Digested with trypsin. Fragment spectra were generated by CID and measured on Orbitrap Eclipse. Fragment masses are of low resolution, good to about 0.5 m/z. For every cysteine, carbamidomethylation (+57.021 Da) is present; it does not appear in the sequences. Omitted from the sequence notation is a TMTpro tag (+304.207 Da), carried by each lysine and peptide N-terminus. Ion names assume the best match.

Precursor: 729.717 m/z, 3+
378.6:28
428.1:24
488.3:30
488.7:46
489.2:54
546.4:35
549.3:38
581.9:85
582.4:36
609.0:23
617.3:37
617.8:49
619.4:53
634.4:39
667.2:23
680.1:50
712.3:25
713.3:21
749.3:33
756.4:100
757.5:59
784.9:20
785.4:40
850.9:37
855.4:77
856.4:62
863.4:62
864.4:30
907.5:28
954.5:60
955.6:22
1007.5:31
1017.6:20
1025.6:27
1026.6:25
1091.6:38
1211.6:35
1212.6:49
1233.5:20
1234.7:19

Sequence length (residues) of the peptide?
17 residues.

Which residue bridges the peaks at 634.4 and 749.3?
The step is 114.9; aspartate (D) has residue mass 115.0 and matches it.

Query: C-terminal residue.
The residue is arginine (R).

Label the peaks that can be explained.
488.3 y4; 619.4 y5 +M; 756.4 y6 +H; 378.6 y6++; 855.4 y7 +V; 428.1 y7++; 954.5 y8 +V; 1025.6 y9 +A; 1211.6 y11 +DA; 634.4 b3 +ESI; 749.3 b4 +D; 863.4 b5 +N; 1091.6 b7 +ID; 581.9 b8++ +A; 1233.5 b9 +A; 617.8 b9++; 667.2 b10++ +V; 784.9 b12++ +VH; 757.5 y6 isotope; 864.4 b5 isotope; 955.6 y8 isotope; 1234.7 b9 isotope

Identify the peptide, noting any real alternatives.
ESIDNIDAAVVHMLAER (0.99)

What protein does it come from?
Chorismate mutase (J4032_25980, A0ABY3WQS6), residues 22 to 38; the same sequence is also encoded elsewhere (other genes: 1).